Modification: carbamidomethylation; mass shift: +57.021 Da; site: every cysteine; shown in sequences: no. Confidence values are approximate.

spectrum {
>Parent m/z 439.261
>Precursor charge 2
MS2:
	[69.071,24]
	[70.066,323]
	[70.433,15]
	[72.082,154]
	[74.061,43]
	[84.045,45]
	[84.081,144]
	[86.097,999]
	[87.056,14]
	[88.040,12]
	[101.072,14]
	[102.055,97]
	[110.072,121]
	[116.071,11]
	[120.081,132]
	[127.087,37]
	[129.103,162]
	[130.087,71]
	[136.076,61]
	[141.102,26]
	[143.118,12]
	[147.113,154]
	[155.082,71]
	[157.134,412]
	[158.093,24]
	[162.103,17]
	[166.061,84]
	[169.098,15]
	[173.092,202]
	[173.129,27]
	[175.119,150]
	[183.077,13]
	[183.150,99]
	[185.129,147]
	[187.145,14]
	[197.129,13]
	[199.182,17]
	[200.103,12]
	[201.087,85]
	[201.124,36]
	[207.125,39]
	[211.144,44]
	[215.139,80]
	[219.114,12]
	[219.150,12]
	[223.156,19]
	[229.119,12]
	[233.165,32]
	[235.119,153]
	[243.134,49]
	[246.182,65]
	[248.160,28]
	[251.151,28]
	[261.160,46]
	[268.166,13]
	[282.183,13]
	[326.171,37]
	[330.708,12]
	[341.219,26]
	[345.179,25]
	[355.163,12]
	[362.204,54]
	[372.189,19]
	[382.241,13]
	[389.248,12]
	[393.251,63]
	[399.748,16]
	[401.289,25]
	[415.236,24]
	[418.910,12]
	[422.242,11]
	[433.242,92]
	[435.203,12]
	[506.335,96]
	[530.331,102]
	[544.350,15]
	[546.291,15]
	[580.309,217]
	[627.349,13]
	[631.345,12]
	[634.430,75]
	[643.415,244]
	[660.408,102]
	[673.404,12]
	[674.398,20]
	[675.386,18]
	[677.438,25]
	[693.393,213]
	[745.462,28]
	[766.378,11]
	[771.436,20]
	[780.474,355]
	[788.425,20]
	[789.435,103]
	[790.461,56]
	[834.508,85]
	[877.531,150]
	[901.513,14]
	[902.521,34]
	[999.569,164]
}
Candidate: AIIFANTK
Reliability: firm, 99%
Also possible: none close
Elemental formula: C41H68N10O11
Source protein: ATP-dependent RNA helicase RhlB (rhlB, A0AB37VP67)
Protein positions: 259-266
Measured neutral mass: 876.507 Da
Peak identities: 86.097 [imm. L/I] | 157.134 [a(2)] | 580.309 [y(5)] | 693.393 [y(6)] | 129.103 [y(1)-H2O] | 147.113 [y(1)] | 185.129 [b(2)] | 84.081 [imm. K-NH3] | 120.081 [imm. F] | 433.242 [y(4)] | 130.087 [y(1)-NH3] | 362.204 [y(3)] | 74.061 [imm. T] | 248.160 [y(2)] | 345.179 [y(3)-NH3] | 675.386 [y(6)-H2O] | 87.056 [imm. N]

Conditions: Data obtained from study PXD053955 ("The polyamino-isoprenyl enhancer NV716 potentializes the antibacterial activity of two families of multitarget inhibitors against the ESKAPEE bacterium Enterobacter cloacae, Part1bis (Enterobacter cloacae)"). The sample was sourced from Enterobacter cloacae. Experimental condition: strain: ATCC 23355; material: cell lysate; extract: streptavidin enrichment of click-labelled proteins. The proteins had been digested by trypsin. Which instrument? Q Exactive Plus. Fragment peaks have been charge-reduced to 1+ wherever their charge could be determined.